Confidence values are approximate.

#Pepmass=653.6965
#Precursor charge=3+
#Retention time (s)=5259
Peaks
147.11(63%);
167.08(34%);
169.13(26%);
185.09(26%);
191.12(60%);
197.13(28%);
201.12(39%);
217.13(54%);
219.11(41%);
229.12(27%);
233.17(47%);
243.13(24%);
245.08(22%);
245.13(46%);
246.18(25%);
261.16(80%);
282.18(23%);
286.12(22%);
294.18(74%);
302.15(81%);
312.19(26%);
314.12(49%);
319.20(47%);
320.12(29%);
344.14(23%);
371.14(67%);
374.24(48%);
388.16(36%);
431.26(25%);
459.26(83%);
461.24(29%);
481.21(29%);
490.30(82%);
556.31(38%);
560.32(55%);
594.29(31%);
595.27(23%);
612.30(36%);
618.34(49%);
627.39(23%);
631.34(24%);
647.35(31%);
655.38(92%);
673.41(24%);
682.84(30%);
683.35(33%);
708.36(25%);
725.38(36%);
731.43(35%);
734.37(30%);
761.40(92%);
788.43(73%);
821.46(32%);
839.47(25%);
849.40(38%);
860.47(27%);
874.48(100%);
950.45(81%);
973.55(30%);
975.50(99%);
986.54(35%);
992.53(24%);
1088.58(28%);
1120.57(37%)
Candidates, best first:
  PTLFPVPSFVLNC[Carbamidomethyl]LLNK, 99%
Formula: C93H147N21O23S
Theoretical neutral mass: 1958.0699 Da
Precursor mass error: -1.2 ppm
Matched intensity: 34%
Bond coverage: 12 of 16
Measured neutral mass: 1958.068 Da
Order not shown by the fragments: P1-L3, P7-S8, C13-L14
Assignments:
y(7)	874.48
b(6)	655.38
y(6)	761.40
b(4)	459.26
y(2)	261.16
b(3)-H2O	294.18
y(1)	147.11
y(3)	374.24
b(5)	556.31
int(LNC[Carbamidomethyl])	388.16
b(9)	986.54
b(8)-H2O	821.46
y(5)	647.35
y(8)	973.55
b(3)	312.19
b(8)	839.47
a(4)	431.26
a(6)	627.39

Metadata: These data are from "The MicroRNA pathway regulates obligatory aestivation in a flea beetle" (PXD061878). organism=Psylliodes chrysocephalus. The sample: material: whole body, adult females (pool of 4). Proteins were cut into peptides with trypsin. The instrument was Q Exactive, and the fragmentation method was HCD.